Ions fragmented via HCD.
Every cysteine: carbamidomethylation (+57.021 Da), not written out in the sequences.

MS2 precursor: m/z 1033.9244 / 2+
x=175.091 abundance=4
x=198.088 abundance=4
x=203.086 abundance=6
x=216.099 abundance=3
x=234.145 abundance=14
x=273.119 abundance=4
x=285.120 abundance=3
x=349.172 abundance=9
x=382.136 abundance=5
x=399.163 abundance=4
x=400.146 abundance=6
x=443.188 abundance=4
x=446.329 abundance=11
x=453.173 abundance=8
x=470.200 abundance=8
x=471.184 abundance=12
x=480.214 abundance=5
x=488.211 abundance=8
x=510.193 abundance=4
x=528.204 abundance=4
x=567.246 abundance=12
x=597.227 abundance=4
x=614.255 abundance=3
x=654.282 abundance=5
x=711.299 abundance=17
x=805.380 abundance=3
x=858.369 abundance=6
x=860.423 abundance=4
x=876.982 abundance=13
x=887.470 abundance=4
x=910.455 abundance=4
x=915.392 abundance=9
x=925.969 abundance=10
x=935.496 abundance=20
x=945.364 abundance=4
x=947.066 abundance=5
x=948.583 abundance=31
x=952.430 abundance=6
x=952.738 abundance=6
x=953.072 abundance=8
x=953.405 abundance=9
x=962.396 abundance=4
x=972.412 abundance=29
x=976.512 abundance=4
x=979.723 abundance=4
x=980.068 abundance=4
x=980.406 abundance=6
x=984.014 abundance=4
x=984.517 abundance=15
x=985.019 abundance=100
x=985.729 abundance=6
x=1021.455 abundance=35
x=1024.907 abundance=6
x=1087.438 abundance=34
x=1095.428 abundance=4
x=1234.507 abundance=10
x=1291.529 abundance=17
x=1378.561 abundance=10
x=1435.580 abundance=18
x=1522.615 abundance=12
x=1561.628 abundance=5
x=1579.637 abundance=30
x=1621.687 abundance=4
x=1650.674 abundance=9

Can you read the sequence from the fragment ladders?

For precursor m/z 1033.9244 and charge 2+: neutral mass 2065.834 Da.

y series | from C-terminus | start H2O + H+ (19.018):
y2 234.145: +215.127 = tentatively K + S, order unknown
y3 349.172: +115.027 = D
y4 480.214: +131.042 = M
y5 567.246: +87.032 = S
y6 654.282: +87.036 = S
y7 711.299: +57.017 = G
y8 858.369: +147.070 = F
y9 915.392: +57.023 = G
y10 972.412: +57.020 = G
y11 1087.438: +115.026 = possibly D
y12 1234.507: +147.069 = F
y13 1291.529: +57.022 = G
y14 1378.561: +87.032 = S
y15 1435.580: +57.019 = G
y16 1522.615: +87.035 = S
y17 1579.637: +57.022 = G
y18 1650.674: +71.037 = A
Subtracting the last y ion from MH+: 416.17 = a gap that this step does not resolve

b series from the N-terminal end, starting value H+ (1.007):
b? 216.099: +215.092 = tentatively N + T, or Q + S, order unknown
b? 488.211: +272.112 = a gap that this step does not resolve
b? 980.406: +492.195 = a gap that this step does not resolve
b? 1095.428: +115.022 = possibly D

b 216.099 plus y 1650.674 differs from the neutral mass plus two protons by 201.08 = tentatively N + S, order unknown

Together the steps give [215.092][201.08]AGSGSGF[115.022]GGFGSSMD[215.127], with each open stretch written as its mass.

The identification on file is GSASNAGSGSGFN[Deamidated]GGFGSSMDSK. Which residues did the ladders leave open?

215.092: GSA, 215.091 by calculation
201.08: SN, 201.075 by calculation
115.022: N[Deamidated], 115.027 by calculation
215.127: SK, 215.127 by calculation
Peptide mass: 2065.828 Da (calculated).

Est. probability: 99%
Fragment ions: 234.15 (y2) | 349.17 (y3) | 480.21 (y4) | 567.25 (y5) | 654.28 (y6) | 711.30 (y7) | 858.37 (y8) | 915.39 (y9) | 972.41 (y10) | 1087.44 (y11) | 1234.51 (y12) | 1291.53 (y13) | 1378.56 (y14) | 1435.58 (y15) | 1522.62 (y16) | 1579.64 (y17) | 1650.67 (y18) | 216.10 (b3) | 488.21 (b6) | 980.41 (b12) | 1095.43 (b13) | 1561.63 (y17-18) | 198.09 (b3-18) | 285.12 (b4-18) | 399.16 (b5-18) | 400.15 (b5-17) | 470.20 (b6-18) | 471.18 (b6-17) | 528.20 (b7-17) | 614.26 (b8-18) | 962.40 (b12-18) | 273.12 (int(ASN))